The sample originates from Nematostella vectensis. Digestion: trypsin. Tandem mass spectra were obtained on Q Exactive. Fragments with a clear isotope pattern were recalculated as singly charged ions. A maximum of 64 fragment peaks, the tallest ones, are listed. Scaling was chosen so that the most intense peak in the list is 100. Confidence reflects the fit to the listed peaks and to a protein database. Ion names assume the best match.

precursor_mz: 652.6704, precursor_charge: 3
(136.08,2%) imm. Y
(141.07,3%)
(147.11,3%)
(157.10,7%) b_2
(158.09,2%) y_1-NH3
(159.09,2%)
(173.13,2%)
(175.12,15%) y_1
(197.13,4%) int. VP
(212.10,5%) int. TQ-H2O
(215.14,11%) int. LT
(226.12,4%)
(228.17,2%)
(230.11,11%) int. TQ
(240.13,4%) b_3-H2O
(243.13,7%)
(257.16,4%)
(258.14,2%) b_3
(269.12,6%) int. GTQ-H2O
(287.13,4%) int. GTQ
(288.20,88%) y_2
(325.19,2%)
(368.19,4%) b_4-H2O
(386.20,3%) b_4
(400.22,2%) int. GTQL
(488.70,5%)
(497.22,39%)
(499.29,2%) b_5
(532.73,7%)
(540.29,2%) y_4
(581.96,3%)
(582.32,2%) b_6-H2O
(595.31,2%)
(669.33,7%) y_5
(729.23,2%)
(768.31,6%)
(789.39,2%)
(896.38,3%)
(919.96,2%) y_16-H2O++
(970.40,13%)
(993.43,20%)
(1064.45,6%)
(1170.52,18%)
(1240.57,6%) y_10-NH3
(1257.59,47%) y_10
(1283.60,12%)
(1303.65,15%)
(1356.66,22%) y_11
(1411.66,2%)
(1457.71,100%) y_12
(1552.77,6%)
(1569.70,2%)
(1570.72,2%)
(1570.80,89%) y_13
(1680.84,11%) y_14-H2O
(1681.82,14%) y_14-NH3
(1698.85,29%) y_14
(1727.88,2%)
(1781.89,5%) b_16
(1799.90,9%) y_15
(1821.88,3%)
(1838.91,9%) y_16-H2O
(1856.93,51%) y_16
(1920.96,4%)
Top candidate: VGTQLTVPYRGDEHDIR
Conf.: almost certain
Modified residues: none | Theoretical neutral mass: 1954.9861 Da | Precursor mass error: +1.7 ppm | Matched intensity: 74% | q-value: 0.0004 | Species: Nematostella vectensis | Order not shown by the fragments: P8-D12, H14-D15